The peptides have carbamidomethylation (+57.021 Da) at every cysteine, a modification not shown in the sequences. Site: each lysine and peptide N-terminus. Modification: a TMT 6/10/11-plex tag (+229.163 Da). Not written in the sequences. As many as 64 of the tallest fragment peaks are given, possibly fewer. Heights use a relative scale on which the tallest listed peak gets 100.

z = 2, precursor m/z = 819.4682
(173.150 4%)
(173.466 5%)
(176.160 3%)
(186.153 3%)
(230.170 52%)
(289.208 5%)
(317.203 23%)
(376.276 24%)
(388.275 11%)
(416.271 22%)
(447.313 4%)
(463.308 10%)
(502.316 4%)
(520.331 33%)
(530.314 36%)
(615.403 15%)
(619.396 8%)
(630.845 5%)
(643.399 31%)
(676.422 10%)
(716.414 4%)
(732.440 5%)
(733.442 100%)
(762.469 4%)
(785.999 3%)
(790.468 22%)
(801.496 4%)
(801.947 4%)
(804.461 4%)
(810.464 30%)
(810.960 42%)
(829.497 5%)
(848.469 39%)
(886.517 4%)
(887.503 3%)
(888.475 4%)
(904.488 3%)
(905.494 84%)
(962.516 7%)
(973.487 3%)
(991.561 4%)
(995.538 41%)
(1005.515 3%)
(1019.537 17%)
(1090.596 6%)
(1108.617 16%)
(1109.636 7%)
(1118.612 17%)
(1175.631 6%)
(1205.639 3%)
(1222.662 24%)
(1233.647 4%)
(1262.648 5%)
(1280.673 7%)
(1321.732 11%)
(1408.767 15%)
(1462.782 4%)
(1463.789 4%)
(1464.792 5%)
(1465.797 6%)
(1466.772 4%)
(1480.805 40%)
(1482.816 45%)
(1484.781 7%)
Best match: SVNLFN[Deamidated]GGVGSK
Chance of being right: 99%
Alternative assignments: none close
Molecular formula: C67[13C]8H122N16[15N]2O22
Mass error: +1.7 ppm
Share of listed intensity explained: 77%
Bonds covered: 11 of 11
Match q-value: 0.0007
Source protein: ABC transporter domain-containing protein (CHLRE_14g618400v5, A0A2K3CXR7)
Protein's organism: Chlamydomonas reinhardtii
Peak annotations: {"376.276": "y1", "463.308": "y2", "520.331": "y3", "619.396": "y4", "676.422": "y5", "733.442": "y6", "848.469": "y7", "995.538": "y8", "1108.617": "y9", "1222.662": "y10", "1321.732": "y11", "317.203": "b1", "416.271": "b2", "530.314": "b3", "643.399": "b4", "790.468": "b5", "905.494": "b6", "962.516": "b7", "1019.537": "b8", "1118.612": "b9", "1175.631": "b10", "1262.648": "b11", "716.414": "y6-NH3", "1205.639": "y10-NH3", "888.475": "b6-NH3", "289.208": "a1", "388.275": "a2", "502.316": "a3", "615.403": "a4", "762.469": "a5", "810.464": "prec-H2O++", "810.960": "prec-NH3++", "230.170": "whole tag"}

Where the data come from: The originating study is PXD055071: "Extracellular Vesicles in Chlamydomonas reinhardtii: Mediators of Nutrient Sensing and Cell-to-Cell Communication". Derived from Chlamydomonas reinhardtii. Peptides were produced with trypsin as the protease. The mass spectrometer used was Orbitrap Fusion, with HCD as the fragmentation method.